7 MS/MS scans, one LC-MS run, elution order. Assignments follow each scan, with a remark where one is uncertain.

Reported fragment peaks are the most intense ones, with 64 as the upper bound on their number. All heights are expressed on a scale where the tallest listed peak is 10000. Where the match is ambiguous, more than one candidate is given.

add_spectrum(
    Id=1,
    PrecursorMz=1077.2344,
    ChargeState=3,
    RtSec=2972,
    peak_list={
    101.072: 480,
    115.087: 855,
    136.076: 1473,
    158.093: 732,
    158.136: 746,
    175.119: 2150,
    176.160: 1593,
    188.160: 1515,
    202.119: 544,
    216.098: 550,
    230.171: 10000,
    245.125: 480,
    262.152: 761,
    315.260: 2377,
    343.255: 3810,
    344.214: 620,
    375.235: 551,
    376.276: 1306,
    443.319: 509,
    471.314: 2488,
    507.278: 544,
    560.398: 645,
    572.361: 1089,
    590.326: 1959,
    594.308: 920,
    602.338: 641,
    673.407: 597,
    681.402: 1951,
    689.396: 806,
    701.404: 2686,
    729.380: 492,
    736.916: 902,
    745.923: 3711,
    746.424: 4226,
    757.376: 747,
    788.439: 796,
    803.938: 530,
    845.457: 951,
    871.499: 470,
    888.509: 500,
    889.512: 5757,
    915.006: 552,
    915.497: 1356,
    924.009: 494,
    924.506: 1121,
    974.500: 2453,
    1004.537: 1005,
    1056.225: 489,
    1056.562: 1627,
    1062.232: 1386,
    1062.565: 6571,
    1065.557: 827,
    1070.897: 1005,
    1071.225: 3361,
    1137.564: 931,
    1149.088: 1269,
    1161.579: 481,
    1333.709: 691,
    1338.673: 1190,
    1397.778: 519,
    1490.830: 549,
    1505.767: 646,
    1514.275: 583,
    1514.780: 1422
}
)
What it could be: {"[TMT6plex]-LQTESGEYSRQ[Deamidated]LDEK[TMT6plex]DSLVSQLSR isolated at M+2": "more likely than not", "[TMT6plex]-LQTESGEYSRQLDEK[TMT6plex]DSLVSQLSR isolated at M+3": "less likely"}
The extra dalton could be deamidation or an isotope peak.
Protein match: Myosin-1 (Myh1, Q5SX40); Location: 1287-1310; Observed mass: 3228.681 Da (M+2 peak)
Annotated peaks for the first candidate: 101.072 -> immonium Q | 136.076 -> immonium Y | 158.093 -> y1-NH3 | 175.119 -> y1 | 216.098 -> internal SQ | 230.171 -> cleaved tag | 245.125 -> y2-NH3 | 262.152 -> y2 | 315.260 -> a1 | 343.255 -> b1 | 375.235 -> y3 | 443.319 -> a2 | 471.314 -> b2 | 572.361 -> b3 | 590.326 -> y5 | 602.338 -> internal DEK[TMT6plex] | 673.407 -> a4 | 681.402 -> y10(2+) | 689.396 -> y6 | 701.404 -> b4 | 736.916 -> y11-H2O(2+) | 745.923 -> y11(2+) | 746.424 -> y11(2+) isotope | 788.439 -> b5 | 845.457 -> b6 | 871.499 -> y8-H2O | 889.512 -> y8 | 915.497 -> y14-H2O(2+) | 924.506 -> y14(2+) | 974.500 -> b7 | 1004.537 -> y9 | 1070.897 -> p-NH3(3+) | 1071.225 -> p-NH3(3+) isotope | 1137.564 -> b8 | 1161.579 -> b16-NH3(2+) | 1490.830 -> y11

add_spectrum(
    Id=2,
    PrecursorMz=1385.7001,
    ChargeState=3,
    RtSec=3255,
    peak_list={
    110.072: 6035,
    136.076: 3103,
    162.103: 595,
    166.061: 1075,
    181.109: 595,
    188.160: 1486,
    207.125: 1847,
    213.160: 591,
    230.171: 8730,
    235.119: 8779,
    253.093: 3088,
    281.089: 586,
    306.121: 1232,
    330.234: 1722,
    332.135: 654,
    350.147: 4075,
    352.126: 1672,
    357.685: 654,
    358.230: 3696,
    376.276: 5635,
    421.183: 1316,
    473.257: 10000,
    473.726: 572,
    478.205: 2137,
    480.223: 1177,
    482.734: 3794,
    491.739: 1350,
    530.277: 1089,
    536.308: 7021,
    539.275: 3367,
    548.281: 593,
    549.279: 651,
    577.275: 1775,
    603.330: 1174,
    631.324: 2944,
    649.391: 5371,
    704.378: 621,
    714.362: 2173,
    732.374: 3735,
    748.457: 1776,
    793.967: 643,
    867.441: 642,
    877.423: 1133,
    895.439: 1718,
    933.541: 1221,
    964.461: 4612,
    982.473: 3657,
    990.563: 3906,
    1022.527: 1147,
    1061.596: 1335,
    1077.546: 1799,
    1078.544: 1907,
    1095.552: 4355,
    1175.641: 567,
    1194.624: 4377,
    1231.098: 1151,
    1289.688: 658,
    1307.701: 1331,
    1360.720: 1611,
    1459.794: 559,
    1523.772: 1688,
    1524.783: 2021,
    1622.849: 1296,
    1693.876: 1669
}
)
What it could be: {"[TMT6plex]-QDGTTYSLVLTDVAPHDAGVYTC[Carbamidomethyl]VANNAGGQVLC[Carbamidomethyl]K[TMT6plex] isolated at M+2": "almost certain"}
Monoisotopic mass: 4152.0662 Da; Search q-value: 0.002; Protein match: Obscurin (Obscn, A2AAJ9); Location: 7356-7390; Observed mass: 4154.078 Da (M+2 peak)
Annotated peaks: 110.072 -> immonium H | 136.076 -> immonium Y | 207.125 -> internal PH-CO | 213.160 -> internal LV | 230.171 -> cleaved tag | 235.119 -> internal PH | 253.093 -> internal HD | 330.234 -> a1 | 350.147 -> internal PHD | 358.230 -> b1 | 376.276 -> y1 | 421.183 -> internal APHD | 473.257 -> b2 | 478.205 -> internal PHDAG | 530.277 -> b3 | 536.308 -> y2 | 577.275 -> internal PHDAGV | 603.330 -> a4 | 631.324 -> b4 | 649.391 -> y3 | 704.378 -> a5 | 714.362 -> b5-H2O | 732.374 -> b5 | 748.457 -> y4 | 867.441 -> a6 | 877.423 -> b6-H2O | 895.439 -> b6 | 933.541 -> y6 | 964.461 -> b7-H2O | 982.473 -> b7 | 990.563 -> y7 | 1061.596 -> y8 | 1077.546 -> b8-H2O | 1078.544 -> b8-H2O isotope | 1095.552 -> b8 | 1175.641 -> y9 | 1194.624 -> b9 | 1289.688 -> y10 | 1307.701 -> b10 | 1360.720 -> y11 | 1459.794 -> y12 | 1523.772 -> b12 | 1524.783 -> b12 isotope | 1622.849 -> b13 | 1693.876 -> b14

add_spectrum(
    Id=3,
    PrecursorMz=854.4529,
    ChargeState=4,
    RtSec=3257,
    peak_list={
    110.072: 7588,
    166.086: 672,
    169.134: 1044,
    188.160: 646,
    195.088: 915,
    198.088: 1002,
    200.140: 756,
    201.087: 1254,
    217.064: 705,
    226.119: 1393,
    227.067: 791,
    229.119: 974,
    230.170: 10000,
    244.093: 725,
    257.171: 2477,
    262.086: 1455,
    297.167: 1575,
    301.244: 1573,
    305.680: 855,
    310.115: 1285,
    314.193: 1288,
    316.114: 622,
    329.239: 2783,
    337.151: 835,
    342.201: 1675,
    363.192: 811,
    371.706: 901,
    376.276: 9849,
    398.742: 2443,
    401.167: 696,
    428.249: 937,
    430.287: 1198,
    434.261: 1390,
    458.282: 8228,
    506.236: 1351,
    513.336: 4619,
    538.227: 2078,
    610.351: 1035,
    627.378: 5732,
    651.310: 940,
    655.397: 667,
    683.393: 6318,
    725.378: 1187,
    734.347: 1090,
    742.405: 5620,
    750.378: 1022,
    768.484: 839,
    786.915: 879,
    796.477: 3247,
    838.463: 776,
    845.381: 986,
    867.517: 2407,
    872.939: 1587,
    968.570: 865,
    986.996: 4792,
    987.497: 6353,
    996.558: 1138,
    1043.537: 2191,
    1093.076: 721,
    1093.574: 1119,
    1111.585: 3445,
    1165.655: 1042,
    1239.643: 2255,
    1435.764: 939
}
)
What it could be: {"[TMT6plex]-VEPQLAEDQPVHGDIDLVM[Oxidation]NLIDNHK[TMT6plex] isolated at M+1": "almost certain"}
Monoisotopic mass: 3412.7703 Da; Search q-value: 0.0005; Protein match: Dystonin (Dst, Q91ZU6); Location: 6655-6680; Observed mass: 3413.782 Da (M+1 peak)
Annotated peaks: 110.072 -> immonium H | 195.088 -> internal HG | 201.087 -> internal AE | 226.119 -> internal PQ | 229.119 -> internal DI | 230.170 -> cleaved tag | 244.093 -> internal DQ | 257.171 -> y2(2+) | 262.086 -> internal M[Oxidation]N | 301.244 -> a1 | 305.680 -> y3-NH3(2+) | 310.115 -> internal HGD | 314.193 -> y3(2+) | 316.114 -> internal AED | 329.239 -> b1 | 342.201 -> internal IDL | 363.192 -> y4-NH3(2+) | 371.706 -> y4(2+) | 376.276 -> y1 | 401.167 -> internal GDID | 428.249 -> y5(2+) | 430.287 -> a2 | 458.282 -> b2 | 506.236 -> internal PVHGD | 513.336 -> y2 | 610.351 -> y3-NH3 | 627.378 -> y3 | 655.397 -> a4 | 683.393 -> b4 | 725.378 -> y4-NH3 | 742.405 -> y4 | 768.484 -> a5 | 786.915 -> b12(2+) | 796.477 -> b5 | 838.463 -> y5-NH3 | 867.517 -> b6 | 872.939 -> b14(2+) | 968.570 -> y6 | 986.996 -> b16(2+) | 987.497 -> b16(2+) isotope | 996.558 -> b7 | 1043.537 -> b17(2+) | 1093.076 -> b18(2+) | 1093.574 -> b8-H2O | 1111.585 -> b8 | 1165.655 -> y8-CH4SO | 1239.643 -> b9 | 1435.764 -> b11

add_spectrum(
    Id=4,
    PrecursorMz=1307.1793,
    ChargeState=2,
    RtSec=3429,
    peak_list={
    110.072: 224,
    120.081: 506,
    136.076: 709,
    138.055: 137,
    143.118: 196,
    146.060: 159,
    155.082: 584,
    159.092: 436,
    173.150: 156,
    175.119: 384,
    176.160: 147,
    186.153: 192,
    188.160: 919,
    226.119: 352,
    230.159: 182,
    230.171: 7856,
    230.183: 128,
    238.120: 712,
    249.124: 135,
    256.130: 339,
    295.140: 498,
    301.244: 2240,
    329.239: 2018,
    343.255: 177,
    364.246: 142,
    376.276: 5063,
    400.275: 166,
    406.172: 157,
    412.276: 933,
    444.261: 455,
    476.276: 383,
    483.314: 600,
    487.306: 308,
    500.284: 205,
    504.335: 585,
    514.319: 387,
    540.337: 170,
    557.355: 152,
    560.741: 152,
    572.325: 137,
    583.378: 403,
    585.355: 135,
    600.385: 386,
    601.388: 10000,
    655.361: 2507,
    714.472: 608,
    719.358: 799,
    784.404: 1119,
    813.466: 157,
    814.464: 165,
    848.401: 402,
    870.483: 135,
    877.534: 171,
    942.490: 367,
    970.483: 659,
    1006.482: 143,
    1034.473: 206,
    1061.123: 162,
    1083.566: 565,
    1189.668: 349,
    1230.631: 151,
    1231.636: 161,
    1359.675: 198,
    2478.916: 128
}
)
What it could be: {"[TMT6plex]-VM[Oxidation]AGDEWLFEGPGTYIPQK[TMT6plex] isolated at M+1": "almost certain"}
Monoisotopic mass: 2611.3398 Da; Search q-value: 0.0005; Protein match: Major vault protein (Mvp, Q9EQK5); Location: 137-155; Observed mass: 2612.344 Da (M+1 peak)
Annotated peaks: 120.081 -> immonium F | 136.076 -> immonium Y | 155.082 -> internal GP | 159.092 -> immonium W | 226.119 -> internal PQ | 230.171 -> cleaved tag | 238.120 -> internal PGT-H2O | 256.130 -> internal PGT | 301.244 -> a1 | 329.239 -> b1 | 376.276 -> y1 | 412.276 -> b2-CH4SO | 476.276 -> b2 | 483.314 -> b3-CH4SO | 487.306 -> y2-NH3 | 504.335 -> y2 | 540.337 -> b4-CH4SO | 583.378 -> y3-H2O | 601.388 -> y3 | 655.361 -> b5-CH4SO | 714.472 -> y4 | 719.358 -> b5 | 784.404 -> b6-CH4SO | 848.401 -> b6 | 877.534 -> y5 | 970.483 -> b7-CH4SO | 1006.482 -> a7 | 1034.473 -> b7 | 1083.566 -> b8-CH4SO | 1189.668 -> y9 | 1230.631 -> b9-CH4SO | 1231.636 -> b9-CH4SO isotope | 1359.675 -> b10-CH4SO

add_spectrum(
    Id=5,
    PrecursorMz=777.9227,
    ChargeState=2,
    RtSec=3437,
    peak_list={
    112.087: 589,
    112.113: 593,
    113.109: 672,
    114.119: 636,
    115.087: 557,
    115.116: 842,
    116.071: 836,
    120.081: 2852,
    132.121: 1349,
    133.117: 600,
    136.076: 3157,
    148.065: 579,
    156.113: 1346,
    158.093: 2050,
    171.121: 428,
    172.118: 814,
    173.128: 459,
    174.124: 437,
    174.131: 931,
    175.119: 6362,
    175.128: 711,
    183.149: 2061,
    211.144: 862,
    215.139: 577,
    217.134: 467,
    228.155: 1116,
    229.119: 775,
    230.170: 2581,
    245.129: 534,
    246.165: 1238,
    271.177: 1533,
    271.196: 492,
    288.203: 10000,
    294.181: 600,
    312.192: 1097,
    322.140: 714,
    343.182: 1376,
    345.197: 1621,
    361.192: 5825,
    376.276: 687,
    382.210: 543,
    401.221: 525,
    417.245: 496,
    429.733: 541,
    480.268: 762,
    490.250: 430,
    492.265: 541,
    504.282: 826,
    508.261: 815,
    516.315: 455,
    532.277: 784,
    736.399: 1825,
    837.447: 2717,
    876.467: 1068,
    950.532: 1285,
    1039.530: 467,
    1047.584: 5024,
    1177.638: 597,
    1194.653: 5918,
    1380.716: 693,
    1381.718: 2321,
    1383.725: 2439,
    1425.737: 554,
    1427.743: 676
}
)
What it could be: unknown
Observed mass: 1553.831 Da

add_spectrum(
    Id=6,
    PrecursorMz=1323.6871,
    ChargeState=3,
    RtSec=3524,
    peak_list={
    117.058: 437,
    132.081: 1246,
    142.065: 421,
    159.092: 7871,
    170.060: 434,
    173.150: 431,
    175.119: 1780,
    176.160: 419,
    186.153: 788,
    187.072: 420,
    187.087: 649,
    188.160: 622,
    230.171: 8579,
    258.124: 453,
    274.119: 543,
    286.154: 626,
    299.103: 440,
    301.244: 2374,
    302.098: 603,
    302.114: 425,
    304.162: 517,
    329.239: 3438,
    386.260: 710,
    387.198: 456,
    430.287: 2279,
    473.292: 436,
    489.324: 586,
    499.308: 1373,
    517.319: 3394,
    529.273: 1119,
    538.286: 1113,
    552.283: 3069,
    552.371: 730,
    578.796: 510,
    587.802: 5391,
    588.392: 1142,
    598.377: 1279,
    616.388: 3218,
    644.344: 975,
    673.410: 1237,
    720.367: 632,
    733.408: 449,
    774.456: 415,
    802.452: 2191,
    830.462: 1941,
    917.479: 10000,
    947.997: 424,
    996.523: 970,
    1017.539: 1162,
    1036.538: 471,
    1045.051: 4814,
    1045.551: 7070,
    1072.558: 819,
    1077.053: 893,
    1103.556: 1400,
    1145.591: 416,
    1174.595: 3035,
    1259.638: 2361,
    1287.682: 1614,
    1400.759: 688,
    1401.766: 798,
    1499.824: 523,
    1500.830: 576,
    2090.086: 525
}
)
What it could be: {"[TMT6plex]-VTSVGEDWAILVWEPPK[TMT6plex]YDGGQPVTGYLM[Oxidation]ER isolated at M+2": "more likely than not", "[TMT6plex]-VTSVGEDWAILVWEPPK[TMT6plex]YDGGQP[Oxidation]VTGYLMER isolated at M+2": "less likely", "[TMT6plex]-VTSVGEDWAILVWEP[Oxidation]PK[TMT6plex]YDGGQPVTGYLMER isolated at M+2": "less likely", "[TMT6plex]-VTSVGEDWAILVWEPP[Oxidation]K[TMT6plex]YDGGQPVTGYLMER isolated at M+2": "less likely"}
The doubt is over which residue is modified.
Protein match: Myosin-binding protein C, fast-type (Mybpc2, Q5XKE0); Location: 642-672; Observed mass: 3968.039 Da (M+2 peak)
Annotated peaks for the first candidate: 159.092 -> immonium W | 175.119 -> y1 | 187.072 -> internal GE | 230.171 -> cleaved tag | 258.124 -> internal WA | 274.119 -> internal DW-CO | 286.154 -> y2-H2O | 301.244 -> a1 | 302.098 -> internal GED | 302.114 -> internal DW | 304.162 -> y2 | 329.239 -> b1 | 387.198 -> y3-CH4SO | 430.287 -> b2 | 489.324 -> a3 | 499.308 -> b3-H2O | 517.319 -> b3 | 552.371 -> internal PPK[TMT6plex] | 588.392 -> a4 | 598.377 -> b4-H2O | 616.388 -> b4 | 673.410 -> b5 | 720.367 -> y6-CH4SO | 733.408 -> internal PK[TMT6plex]YD | 774.456 -> a6 | 802.452 -> b6 | 830.462 -> internal PPK[TMT6plex]YD | 917.479 -> b7 | 1017.539 -> y9-CH4SO | 1045.051 -> y17-CH4SO(2+) | 1045.551 -> y17-CH4SO(2+) isotope | 1077.053 -> y17(2+) | 1103.556 -> b8 | 1145.591 -> y10-CH4SO | 1174.595 -> b9 | 1259.638 -> y12-CH4SO | 1287.682 -> b10 | 1400.759 -> b11 | 1401.766 -> b11 isotope | 1499.824 -> b12 | 1500.830 -> b12 isotope

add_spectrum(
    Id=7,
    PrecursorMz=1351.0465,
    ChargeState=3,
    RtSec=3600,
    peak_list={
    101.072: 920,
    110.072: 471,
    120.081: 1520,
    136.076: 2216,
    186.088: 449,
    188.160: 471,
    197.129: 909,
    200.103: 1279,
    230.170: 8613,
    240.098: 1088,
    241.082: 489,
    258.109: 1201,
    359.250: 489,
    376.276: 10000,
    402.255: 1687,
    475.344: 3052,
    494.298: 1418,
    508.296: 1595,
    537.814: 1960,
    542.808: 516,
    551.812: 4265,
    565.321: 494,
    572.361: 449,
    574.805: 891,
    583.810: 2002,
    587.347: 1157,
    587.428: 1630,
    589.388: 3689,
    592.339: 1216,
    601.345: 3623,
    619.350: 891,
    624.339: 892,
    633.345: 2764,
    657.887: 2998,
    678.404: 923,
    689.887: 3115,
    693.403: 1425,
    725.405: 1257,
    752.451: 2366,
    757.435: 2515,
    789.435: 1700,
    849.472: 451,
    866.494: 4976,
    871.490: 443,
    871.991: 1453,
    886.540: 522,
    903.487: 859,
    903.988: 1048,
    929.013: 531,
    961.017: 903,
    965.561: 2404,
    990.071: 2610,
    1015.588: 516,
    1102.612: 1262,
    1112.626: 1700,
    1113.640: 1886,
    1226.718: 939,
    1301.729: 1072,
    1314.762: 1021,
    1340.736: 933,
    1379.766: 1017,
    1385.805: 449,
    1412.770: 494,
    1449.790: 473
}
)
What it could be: {"[TMT6plex]-K[TMT6plex]SEM[Oxidation]ESVLAQLDNYGQQELADLFVNYNVK[TMT6plex] isolated at M+2": "highly likely", "[TMT6plex]-K[TMT6plex]SEM[Oxidation]ESVLAQLDN[Deamidated]YGQQELADLFVNYNVK[TMT6plex] isolated at M+1": "less likely"}
The extra dalton could be deamidation or an isotope peak.
Monoisotopic mass: 4048.1072 Da; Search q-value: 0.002; Protein match: Glycine--tRNA ligase (Gars1, Q9CZD3); Location: 226-254; Observed mass: 4050.118 Da (M+2 peak)
Annotated peaks for the first candidate: 101.072 -> immonium Q | 120.081 -> immonium F | 136.076 -> immonium Y | 186.088 -> internal GQ | 200.103 -> internal AQ | 230.170 -> cleaved tag | 240.098 -> internal QE-H2O | 258.109 -> internal QE | 359.250 -> y1-NH3 | 376.276 -> y1 | 402.255 -> b3(2+) | 475.344 -> y2 | 572.361 -> y3-NH3 | 574.805 -> b6-H2O(2+) | 583.810 -> b6(2+) | 587.428 -> b1 | 589.388 -> y3 | 624.339 -> b7-H2O(2+) | 633.345 -> b7(2+) | 689.887 -> b8(2+) | 725.405 -> b9(2+) | 752.451 -> y4 | 789.435 -> b10(2+) | 849.472 -> y5-NH3 | 866.494 -> y5 | 886.540 -> b4-CH4SO | 903.487 -> b12(2+) | 903.988 -> b12(2+) isotope | 965.561 -> y6 | 1015.588 -> b5-CH4SO | 1102.612 -> b6-CH4SO | 1112.626 -> y7 | 1314.762 -> b8-CH4SO | 1340.736 -> y9 | 1385.805 -> b9-CH4SO | 1449.790 -> b9

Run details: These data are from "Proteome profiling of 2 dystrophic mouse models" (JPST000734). The sample derives from Mus musculus. Sample conditions: strain: C57BL/6 background; material: tibialis anterior muscle; health: mixed: healthy and Duchenne muscular dystrophy models; multiplexed genotypes: wild type, mdx, mdx52 (3 mice each); fraction: IEF fraction 29. Digest: trypsin. Acquired on Q Exactive with HCD.